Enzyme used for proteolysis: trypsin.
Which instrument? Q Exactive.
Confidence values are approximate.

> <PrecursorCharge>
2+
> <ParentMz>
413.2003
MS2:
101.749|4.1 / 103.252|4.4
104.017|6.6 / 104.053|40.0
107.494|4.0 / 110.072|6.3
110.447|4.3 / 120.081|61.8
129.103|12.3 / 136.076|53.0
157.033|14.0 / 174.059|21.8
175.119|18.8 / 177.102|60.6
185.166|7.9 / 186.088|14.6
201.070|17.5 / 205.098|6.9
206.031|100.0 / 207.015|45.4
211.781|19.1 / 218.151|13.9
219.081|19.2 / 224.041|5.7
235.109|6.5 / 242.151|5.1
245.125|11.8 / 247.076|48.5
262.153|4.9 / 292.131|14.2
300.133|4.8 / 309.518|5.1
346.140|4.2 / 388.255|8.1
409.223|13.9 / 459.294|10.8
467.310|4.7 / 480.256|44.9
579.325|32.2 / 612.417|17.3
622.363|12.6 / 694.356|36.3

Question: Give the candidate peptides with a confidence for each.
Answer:
1. MDVAFSR, 99%

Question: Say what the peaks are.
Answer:
immonium M	104.053
immonium F	120.081
y1	175.119
a2	219.081
y2-NH3	245.125
b2	247.076
y2	262.153
b3	346.140
y3	409.223
y4	480.256
y5	579.325
y6	694.356